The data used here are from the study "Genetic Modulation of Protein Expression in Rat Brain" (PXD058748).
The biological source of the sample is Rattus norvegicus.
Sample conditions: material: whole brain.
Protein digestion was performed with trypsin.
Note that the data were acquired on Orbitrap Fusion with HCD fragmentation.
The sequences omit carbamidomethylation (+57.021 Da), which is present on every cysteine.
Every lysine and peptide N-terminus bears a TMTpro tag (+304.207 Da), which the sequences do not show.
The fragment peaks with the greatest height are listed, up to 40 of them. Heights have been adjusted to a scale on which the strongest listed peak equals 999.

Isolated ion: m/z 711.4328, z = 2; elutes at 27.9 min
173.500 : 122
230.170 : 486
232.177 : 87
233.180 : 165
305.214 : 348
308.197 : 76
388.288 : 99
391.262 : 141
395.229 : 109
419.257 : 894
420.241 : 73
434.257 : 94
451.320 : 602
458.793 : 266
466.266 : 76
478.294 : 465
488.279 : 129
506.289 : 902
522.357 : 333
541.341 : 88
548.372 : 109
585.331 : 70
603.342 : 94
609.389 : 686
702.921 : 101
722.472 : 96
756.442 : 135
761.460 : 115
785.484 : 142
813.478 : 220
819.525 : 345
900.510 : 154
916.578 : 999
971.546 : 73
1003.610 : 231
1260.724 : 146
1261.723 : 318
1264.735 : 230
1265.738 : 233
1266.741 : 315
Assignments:
  305.214 tag ion
  308.197 internal PPI
  391.262 a1
  395.229 internal SPPI
  419.257 b1
  451.320 y1
  458.793 y6^2+
  466.266 internal PPISA
  478.294 a2
  488.279 b2-18
  506.289 b2
  522.357 y2
  585.331 b3-18
  603.342 b3
  609.389 y3
  702.921 parent-17^2+
  722.472 y4
  785.484 a5
  813.478 b5
  819.525 y5
  900.510 b6
  916.578 y6
  971.546 b7
  1003.610 y7
Suggested sequence: NSPPISAK
Conf.: confident, 99%
Modifications: only the fixed ones
Theoretical neutral mass: 1420.8535 Da
Mass error: -1.7 ppm
Intensity explained: 73%